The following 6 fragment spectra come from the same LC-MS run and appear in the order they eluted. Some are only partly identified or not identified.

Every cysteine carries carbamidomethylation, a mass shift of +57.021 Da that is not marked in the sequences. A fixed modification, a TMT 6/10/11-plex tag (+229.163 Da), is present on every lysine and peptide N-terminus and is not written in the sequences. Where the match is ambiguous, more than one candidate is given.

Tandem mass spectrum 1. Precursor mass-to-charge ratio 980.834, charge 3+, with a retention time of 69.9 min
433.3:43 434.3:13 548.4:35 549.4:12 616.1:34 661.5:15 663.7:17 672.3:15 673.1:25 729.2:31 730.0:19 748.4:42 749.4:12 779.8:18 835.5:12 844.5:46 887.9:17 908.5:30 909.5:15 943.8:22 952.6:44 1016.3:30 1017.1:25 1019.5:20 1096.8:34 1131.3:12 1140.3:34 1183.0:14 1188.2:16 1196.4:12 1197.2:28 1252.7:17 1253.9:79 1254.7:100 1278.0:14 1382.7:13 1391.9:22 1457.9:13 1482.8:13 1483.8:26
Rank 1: RPSPSSQ[Deamidated]SSSLLTESEQCSLDGK picked at isotope +1, probability 0.75 / RPSPSSQSSSLLTESEQCSLDGK picked at isotope +2, probability 0.15
The 1 Da shift has two readings: isotope or deamidation.
Fragment ions, assuming the first:
y2 433.3
y2 isotope 434.3
y3 548.4
y3 isotope 549.4
y4 661.5
b11++ 673.1
b12++ 729.2
y5 748.4
y5 isotope 749.4
b13++ 779.8
b14-H2O++ 835.5
b14++ 844.5
b15++ 887.9
y6 908.5
y6 isotope 909.5
b16-H2O++ 943.8
b16++ 952.6
y7-NH3 1019.5
b18++ 1096.8
b19++ 1140.3
y9 1252.7
b21++ 1253.9
y22++ 1278.0
b12 1457.9
y11 1482.8

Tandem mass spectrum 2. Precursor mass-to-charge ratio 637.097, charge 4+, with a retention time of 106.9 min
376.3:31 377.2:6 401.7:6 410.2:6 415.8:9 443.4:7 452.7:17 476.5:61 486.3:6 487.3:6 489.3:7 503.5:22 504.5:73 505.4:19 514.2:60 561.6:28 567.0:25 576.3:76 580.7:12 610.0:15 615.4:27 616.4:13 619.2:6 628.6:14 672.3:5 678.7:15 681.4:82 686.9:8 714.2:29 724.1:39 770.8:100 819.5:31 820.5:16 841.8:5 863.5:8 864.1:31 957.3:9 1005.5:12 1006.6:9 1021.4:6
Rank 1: KQDWSDHAIWWEQK picked at isotope +1, probability 0.99
Fragment ions:
y1 376.3
y1 isotope 377.2
y4++ 410.2
b3++ 415.8
b7+++ 452.7
b8+++ 476.5
y2-H2O 486.3
y5++ 503.5
y2 504.5
y2 isotope 505.4
b9+++ 514.2
b10+++ 576.3
b6++ 610.0
y3-H2O 615.4
y3-H2O isotope 616.4
b7++ 678.7
b12+++ 681.4
b8++ 714.2
b13+++ 724.1
b9++ 770.8
y4 819.5
y4 isotope 820.5
b10++ 863.5
y5 1005.5
y5 isotope 1006.6
b12++ 1021.4

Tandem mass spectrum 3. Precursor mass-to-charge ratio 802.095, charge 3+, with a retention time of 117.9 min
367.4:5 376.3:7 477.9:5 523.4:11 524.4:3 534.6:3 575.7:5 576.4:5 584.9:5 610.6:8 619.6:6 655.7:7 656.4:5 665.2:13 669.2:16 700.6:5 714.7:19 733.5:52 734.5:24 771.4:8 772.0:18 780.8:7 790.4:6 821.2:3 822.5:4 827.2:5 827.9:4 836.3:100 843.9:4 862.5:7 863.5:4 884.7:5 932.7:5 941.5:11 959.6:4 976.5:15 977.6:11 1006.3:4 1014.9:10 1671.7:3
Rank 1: ELHETDLTCVNEPIFK picked at isotope +1, probability 0.90 / ELHETDLTCVN[Deamidated]EPIFK, probability 0.05
The 1 Da shift has two readings: isotope or deamidation.
Fragment ions, assuming the first:
y4++ 367.4
y1 376.3
b6++ 477.9
y2 523.4
y2 isotope 524.4
b7++ 534.6
b8++ 584.9
b9++ 665.2
y9++ 669.2
b10++ 714.7
y4 733.5
y4 isotope 734.5
b11++ 771.4
b12++ 836.3
y5 862.5
y5 isotope 863.5
b13++ 884.7
y6-NH3 959.6
y6 976.5
y6 isotope 977.6
b15++ or y15-NH3++ 1014.9

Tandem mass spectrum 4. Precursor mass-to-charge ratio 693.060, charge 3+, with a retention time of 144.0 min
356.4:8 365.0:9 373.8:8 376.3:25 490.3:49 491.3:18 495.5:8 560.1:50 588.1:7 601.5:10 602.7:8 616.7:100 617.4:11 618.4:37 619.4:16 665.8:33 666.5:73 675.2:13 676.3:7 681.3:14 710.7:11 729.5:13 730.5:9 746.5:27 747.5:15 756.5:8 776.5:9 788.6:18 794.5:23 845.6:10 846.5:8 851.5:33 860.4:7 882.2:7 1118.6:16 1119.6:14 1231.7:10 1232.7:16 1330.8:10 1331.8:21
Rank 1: TISSLEEEIVQQNK picked at isotope +1, probability 0.80 / TISSLEEEIVQQ[Deamidated]NK, probability 0.10
The 1 Da shift has two readings: isotope or deamidation.
Fragment ions, assuming the first:
y4++ 373.8
y1 376.3
y2 490.3
y2 isotope 491.3
b7++ 495.5
b8++ 560.1
b9++ 616.7
y3 or b4 618.4
b10++ 665.8
y4-NH3 729.5
y4 746.5
y4 isotope 747.5
y5 845.6
b6 860.4
b8 1118.6
b8 isotope 1119.6
b9 1231.7
b10 1330.8

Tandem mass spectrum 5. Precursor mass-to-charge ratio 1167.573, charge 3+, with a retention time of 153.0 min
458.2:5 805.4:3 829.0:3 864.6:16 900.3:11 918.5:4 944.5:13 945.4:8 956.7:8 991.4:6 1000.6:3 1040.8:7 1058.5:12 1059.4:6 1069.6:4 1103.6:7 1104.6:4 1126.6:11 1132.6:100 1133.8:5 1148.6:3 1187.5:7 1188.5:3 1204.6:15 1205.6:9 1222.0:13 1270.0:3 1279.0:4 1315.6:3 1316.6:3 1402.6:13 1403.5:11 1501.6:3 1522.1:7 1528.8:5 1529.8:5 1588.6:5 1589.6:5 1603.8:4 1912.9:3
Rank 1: GFGGAGELGQTPQVQAALSVSQENPEMEGPER picked at isotope +1, probability 0.85
Fragment ions:
y4 458.2
b7 805.4
b15++ 829.0
b16++ 864.6
b17++ 900.3
b8 918.5
y8 944.5
y8 isotope 945.4
b18++ 956.7
b20-H2O++ 1040.8
y9 1058.5
y9 isotope 1059.4
b10 1103.6
b10 isotope 1104.6
y10 1187.5
y10 isotope 1188.5
b11 1204.6
b11 isotope 1205.6
b23++ 1222.0
y11 1315.6
y11 isotope 1316.6
y12 1402.6
y12 isotope 1403.5
y13 1501.6
b14 1528.8
b14 isotope 1529.8
y14 1588.6
y14 isotope 1589.6

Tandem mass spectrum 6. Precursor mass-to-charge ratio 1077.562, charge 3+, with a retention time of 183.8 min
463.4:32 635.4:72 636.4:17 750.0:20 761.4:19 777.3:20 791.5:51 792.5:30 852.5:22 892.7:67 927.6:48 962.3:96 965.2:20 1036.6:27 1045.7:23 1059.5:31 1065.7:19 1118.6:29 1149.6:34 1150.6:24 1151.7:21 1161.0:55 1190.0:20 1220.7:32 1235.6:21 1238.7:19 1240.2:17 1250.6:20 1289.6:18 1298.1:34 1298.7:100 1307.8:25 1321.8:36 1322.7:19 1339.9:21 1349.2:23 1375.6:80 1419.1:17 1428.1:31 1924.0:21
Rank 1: GTSPFMDALTAN[Deamidated]GTTNIQTSVTGVTASK picked at isotope +1, probability 0.80 / GTSPFMDALTANGTTN[Deamidated]IQTSVTGVTASK picked at isotope +1, probability 0.10
Fragment ions, assuming the first:
y2 463.4
y4 635.4
y4 isotope 636.4
y6 791.5
y6 isotope 792.5
y7 892.7
b17++ 962.3
b8 1036.6
b9 1149.6
b9 isotope 1150.6
b21-H2O++ 1161.0
b10 1250.6
b24++ 1298.1
y11 1307.8
b11 1321.8
b11 isotope 1322.7
b25-H2O++ 1339.9
b26-H2O++ 1375.6
b27++ 1428.1

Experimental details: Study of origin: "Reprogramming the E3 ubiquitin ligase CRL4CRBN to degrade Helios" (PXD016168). The material is from Homo sapiens. Proteolytic enzyme: trypsin. Note that the data were acquired on Orbitrap Fusion Lumos with CID fragmentation. MS2 resolution: low (0.5 m/z tolerance).